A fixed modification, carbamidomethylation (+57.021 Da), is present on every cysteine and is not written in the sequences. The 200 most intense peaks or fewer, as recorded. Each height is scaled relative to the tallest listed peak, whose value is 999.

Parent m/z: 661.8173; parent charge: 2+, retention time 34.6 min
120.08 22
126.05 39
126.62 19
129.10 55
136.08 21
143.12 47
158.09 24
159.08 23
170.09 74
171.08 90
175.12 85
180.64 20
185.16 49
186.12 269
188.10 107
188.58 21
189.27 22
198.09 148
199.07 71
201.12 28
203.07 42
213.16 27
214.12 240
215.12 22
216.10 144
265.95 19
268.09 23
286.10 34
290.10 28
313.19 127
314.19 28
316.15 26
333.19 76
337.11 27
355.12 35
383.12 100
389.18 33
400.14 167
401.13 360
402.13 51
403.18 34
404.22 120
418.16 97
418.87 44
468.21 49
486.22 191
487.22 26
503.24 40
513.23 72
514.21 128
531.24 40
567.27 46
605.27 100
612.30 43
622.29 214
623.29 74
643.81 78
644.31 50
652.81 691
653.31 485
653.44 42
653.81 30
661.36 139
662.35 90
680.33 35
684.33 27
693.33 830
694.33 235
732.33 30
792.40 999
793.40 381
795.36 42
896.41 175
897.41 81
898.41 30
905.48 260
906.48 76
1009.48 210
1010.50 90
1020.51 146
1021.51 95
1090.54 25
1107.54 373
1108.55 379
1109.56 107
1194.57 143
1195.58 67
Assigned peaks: y1 +R (175.12); y3 +SA (333.19); y4 +A (404.22); y5 +W[Dioxidation] (622.29); y6 +A (693.33); y7 +V (792.40); y8 +I (905.48); y9 +D (1020.51); y10 +S (1107.54); y11 +S (1194.57); b2 +QS (216.10); b4 +SD (418.16); b5 +I (531.24); y1-NH3 (158.09); y5-NH3 (605.27); b2-H2O (198.09); b2-NH3 (199.07); b3-NH3 (286.10); b4-H2O (400.14); b4-NH3 (401.13); b5-H2O (513.23); b5-NH3 (514.21); b6-H2O (612.30); a2 (188.10); a5 (503.24); prec-H2O^2 (652.81); int AS (159.08); int IV-CO (185.16); int SD (203.07); int IV (213.16); int SSD (290.10); int SSDI (403.18); b4-NH3 13C (402.13); y5 13C (623.29); prec-H2O^2 13C (653.31); prec-H2O^2 13C2 (653.81); y6 13C (694.33); y7 13C (793.40); y8 13C (906.48); y9 13C (1021.51); y10 13C (1108.55); y10 13C2 (1109.56); y11 13C (1195.58)
Sequence: QSSDIVAW[Dioxidation]ASAR
Reliability: 0.90
Modifications: dioxidation on W8
Molecular formula: C55H87N17O21
Monoisotopic mass: 1321.6262 Da
Precursor error: -4.7 ppm
Bonds covered: 10 of 11
From protein: Protein disulfide-isomerase A6 homolog (pdi-6, Q11067)
Protein positions: 260-271
Taxon: Caenorhabditis elegans
Precursor neutral mass: 1321.620 Da

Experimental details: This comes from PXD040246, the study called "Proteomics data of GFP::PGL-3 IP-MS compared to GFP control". Sample organism: Caenorhabditis elegans. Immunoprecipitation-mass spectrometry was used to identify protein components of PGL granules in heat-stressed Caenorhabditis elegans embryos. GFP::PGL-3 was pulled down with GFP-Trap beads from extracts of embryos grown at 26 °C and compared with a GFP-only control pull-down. Experimental condition: material: embryos; treatment: heat stress (26 °C); extract: GFP-Trap immunoprecipitation. The protease used was trypsin. Fragment spectra were generated by HCD and measured on Orbitrap Exploris 480.